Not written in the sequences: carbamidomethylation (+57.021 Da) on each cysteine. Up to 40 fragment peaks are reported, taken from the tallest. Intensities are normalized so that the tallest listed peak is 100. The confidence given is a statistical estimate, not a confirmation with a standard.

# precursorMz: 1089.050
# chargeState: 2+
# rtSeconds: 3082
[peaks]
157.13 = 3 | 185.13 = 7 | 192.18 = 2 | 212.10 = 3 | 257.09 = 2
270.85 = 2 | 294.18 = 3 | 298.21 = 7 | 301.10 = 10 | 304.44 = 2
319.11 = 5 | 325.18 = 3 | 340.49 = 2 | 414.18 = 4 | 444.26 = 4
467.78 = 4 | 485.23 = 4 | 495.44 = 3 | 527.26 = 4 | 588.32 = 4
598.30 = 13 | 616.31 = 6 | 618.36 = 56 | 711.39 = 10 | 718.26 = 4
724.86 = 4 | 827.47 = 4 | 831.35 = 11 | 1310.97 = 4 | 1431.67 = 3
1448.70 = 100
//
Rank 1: ALLCGTLPFDDENIPNLFK
Chance of being right: 90%
Modifications: only the fixed ones; Calculated monoisotopic mass: 2176.0874 Da; Bond coverage: 6 of 18; Termini: one end was not made by the enzyme; Residues the ladder does not order: A1-L2, C4-T6, P8-I14, P15-L17, F18-K19
Peak identities: 1448.70: y12 | 618.36: y5 | 598.30: b6-H2O | 301.10: int CGT-H2O | 711.39: b7-H2O | 298.21: b3 | 185.13: b2 | 616.31: b6 | 319.11: int CGT | 588.32: a6 | 718.26: int PFDDEN | 724.86: y12 2+ | 1431.67: y12-NH3 | 325.18: int NIP | 157.13: a2 | 294.18: y2 | 212.10: int PN

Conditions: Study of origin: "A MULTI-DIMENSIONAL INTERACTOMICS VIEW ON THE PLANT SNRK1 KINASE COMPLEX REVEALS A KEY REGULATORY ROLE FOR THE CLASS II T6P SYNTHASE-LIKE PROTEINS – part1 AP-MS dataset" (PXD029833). The biological source of the sample is Arabidopsis thaliana. Peptides were produced with trypsin as the protease.